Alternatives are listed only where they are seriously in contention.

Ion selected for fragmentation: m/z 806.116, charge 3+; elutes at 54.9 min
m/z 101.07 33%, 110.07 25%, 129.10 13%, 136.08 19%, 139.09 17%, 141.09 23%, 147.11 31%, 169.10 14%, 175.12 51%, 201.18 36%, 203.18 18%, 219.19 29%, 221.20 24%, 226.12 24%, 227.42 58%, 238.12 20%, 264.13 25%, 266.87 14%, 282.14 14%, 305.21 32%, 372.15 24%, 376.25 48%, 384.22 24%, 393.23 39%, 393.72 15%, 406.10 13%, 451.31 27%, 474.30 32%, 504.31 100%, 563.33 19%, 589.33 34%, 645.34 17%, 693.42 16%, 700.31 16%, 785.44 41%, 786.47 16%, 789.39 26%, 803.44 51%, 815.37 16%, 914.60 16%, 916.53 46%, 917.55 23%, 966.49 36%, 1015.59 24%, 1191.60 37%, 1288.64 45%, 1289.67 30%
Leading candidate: [iTRAQ8plex]-AQPTTLVLPPQYVDDVISR
Confidence: very high, 99%
Lower-ranked matches: -
Modifications: an iTRAQ 8-plex tag on the N-terminus
Elemental formula: C102[13C]7H178N27[15N]O33
Bond coverage: 11 of 18
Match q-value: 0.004
Neutral mass: 2415.326 Da
Residues whose order the peaks leave open: P3-T5, P10-Q11, Y12-D14, V16-S18
Peak identities:
504.31  b2
175.12  y1
803.44  b5
376.25  b1
916.53  b6
1288.64  y11
785.44  b5-H2O
1191.60  y10
966.49  y8
589.33  y5
101.07  immonium Q
474.30  y4
305.21  intact tag
226.12  int(QP)
1015.59  b7
136.08  immonium Y

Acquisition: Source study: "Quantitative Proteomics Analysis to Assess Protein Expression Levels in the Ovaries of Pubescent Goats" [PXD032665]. Source organism: Capra hircus. The study compares ovarian protein abundance between prepubertal and pubertal goats of an indigenous breed to find proteins linked to puberty onset. Left ovaries from three prepubertal and three pubertal goats were labelled with iTRAQ, pooled and analysed together by LC-MS/MS. Proteins were proteolysed with trypsin. Measurements were performed with Q Exactive HF as the instrument.